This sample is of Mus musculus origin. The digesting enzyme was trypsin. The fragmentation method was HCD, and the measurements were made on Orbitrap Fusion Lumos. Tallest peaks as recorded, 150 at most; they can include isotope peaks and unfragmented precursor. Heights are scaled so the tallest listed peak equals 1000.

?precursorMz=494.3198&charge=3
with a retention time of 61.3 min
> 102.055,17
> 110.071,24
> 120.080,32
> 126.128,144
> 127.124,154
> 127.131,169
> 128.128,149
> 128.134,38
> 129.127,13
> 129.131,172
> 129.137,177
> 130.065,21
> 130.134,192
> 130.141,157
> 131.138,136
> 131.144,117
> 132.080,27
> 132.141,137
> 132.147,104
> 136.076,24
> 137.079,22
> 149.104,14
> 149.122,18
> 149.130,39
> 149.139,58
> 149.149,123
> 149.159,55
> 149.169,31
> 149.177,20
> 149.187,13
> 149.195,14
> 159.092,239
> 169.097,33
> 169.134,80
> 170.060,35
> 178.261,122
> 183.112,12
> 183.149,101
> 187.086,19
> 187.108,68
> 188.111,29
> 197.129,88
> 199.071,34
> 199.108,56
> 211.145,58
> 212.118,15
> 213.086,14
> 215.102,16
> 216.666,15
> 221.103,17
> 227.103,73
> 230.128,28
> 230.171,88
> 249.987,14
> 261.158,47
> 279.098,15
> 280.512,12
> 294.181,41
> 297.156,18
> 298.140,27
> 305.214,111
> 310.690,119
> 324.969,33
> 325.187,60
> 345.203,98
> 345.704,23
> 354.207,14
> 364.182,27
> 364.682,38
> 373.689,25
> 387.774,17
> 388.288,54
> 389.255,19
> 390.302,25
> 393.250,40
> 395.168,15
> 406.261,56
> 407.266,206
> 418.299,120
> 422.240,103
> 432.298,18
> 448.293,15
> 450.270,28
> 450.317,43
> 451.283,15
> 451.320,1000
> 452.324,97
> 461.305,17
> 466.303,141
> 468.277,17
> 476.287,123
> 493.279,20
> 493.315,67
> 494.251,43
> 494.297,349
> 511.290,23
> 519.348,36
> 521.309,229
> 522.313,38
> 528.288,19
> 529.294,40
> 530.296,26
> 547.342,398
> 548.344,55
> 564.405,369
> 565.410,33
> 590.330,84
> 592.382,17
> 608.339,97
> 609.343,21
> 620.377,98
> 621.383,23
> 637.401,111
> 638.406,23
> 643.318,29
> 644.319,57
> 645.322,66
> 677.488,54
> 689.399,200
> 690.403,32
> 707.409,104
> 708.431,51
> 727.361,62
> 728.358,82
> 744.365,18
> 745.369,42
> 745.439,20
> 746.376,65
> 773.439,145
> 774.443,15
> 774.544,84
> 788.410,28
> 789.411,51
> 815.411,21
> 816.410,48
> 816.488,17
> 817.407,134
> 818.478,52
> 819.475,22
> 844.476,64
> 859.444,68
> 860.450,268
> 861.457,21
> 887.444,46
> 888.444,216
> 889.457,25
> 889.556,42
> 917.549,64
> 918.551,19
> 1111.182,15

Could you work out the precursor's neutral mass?
With 1.00728 as the proton mass, (m/z − 1.00728) × 3 = 1479.938 Da.

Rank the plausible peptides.
#1 VPPVQVSPLIK[TMTpro] (confident)

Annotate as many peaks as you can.
| m/z | ion |
|---|---|
| 126.128 | reporter |
| 127.124 | reporter |
| 127.131 | reporter |
| 128.128 | reporter |
| 128.134 | reporter |
| 129.127 | reporter |
| 129.131 | reporter |
| 129.137 | reporter |
| 130.134 | reporter |
| 130.141 | reporter |
| 131.138 | reporter |
| 131.144 | reporter |
| 132.141 | reporter |
| 132.147 | reporter |
| 169.134 | a_2 |
| 197.129 | b_2 |
| 294.181 | b_3 |
| 305.214 | intact tag |
| 325.187 | PVQ internal |
| 387.774 | y_4(2+) |
| 393.250 | b_4 |
| 422.240 | PPVQ internal |
| 451.320 | y_1 |
| 452.324 | y_1 13C |
| 493.315 | a_5 |
| 511.290 | PVQVS internal |
| 521.309 | b_5 |
| 522.313 | b_5 13C |
| 564.405 | y_2 |
| 565.410 | y_2 13C |
| 592.382 | a_6 |
| 608.339 | PPVQVS internal |
| 609.343 | PPVQVS internal 13C |
| 620.377 | b_6 |
| 621.383 | b_6 13C |
| 677.488 | y_3 |
| 689.399 | b_7-H2O |
| 690.403 | b_7-H2O 13C |
| 707.409 | b_7 |
| 774.544 | y_4 |
| 889.556 | a_9 |
| 917.549 | b_9 |
| 918.551 | b_9 13C |

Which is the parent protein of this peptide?
ATP synthase F(0) complex subunit e, mitochondrial (Atp5me, Q06185), residues 2 to 12.

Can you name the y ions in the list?
y1, y2, y3 and y4.